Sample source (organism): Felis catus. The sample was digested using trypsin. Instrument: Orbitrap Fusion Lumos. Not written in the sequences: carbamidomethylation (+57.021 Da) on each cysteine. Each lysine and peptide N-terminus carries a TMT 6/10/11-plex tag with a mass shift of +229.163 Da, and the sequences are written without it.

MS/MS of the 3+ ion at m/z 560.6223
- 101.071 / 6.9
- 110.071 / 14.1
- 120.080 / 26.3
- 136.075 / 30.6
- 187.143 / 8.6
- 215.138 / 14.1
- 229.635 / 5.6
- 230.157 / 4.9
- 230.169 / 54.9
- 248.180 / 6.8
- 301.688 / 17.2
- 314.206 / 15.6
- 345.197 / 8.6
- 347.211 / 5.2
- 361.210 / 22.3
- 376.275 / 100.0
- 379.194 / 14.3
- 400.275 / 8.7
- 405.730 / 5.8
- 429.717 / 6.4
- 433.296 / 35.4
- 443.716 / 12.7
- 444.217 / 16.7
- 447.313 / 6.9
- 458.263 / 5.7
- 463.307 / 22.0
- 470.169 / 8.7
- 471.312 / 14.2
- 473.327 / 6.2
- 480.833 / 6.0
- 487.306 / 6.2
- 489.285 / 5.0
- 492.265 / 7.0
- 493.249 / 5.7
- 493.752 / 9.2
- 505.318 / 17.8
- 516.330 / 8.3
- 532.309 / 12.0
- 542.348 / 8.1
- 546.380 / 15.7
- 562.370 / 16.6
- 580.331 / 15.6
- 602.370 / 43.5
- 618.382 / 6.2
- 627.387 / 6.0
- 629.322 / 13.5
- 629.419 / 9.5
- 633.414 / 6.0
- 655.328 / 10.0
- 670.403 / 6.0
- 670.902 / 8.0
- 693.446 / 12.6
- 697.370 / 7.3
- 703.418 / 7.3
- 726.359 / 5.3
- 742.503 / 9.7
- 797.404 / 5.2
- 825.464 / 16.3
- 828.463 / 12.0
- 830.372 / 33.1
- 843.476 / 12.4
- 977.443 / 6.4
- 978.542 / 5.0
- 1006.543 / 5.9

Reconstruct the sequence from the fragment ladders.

Precursor m/z 560.6223, charge 3+, neutral mass 1678.845 Da.

Stepping through the y ions from the C-terminus, beginning from water plus a proton (19.018):
y1 376.275: +357.257 = K(+229.16)
y2 505.318: +129.043 = E
y3 602.370: +97.052 = P
y4 703.418: +101.048 = T
Delta (MH+ - last y): 976.43 = an unresolved gap

The b ladder begins at 1.007 (a proton) and is read from the N-terminus:
b1 361.210: +360.203 = M with the terminal +229.16
b2 458.263: +97.053 = P
b 830.372: +372.109 = an unresolved gap
b 977.443: +147.071 = F

Combined: MP{372.109}FTPEK. These steps give only the mass of each gap.

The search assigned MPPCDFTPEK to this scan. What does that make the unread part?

Gap 372.109 -> PC(cam)D (372.110)
Its calculated mass is 1678.846 Da, and the precursor gives 1678.845.

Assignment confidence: 0.99
Marked peaks: immonium F (120.08); tag ion (230.17); y3^2 (301.69); b1 (361.21); y1 (376.28); b2 (458.26); internal PPCD (470.17); y2-H2O (487.31); y2 (505.32); y3 (602.37); y4 (703.42); b5 (830.37); b6 (977.44)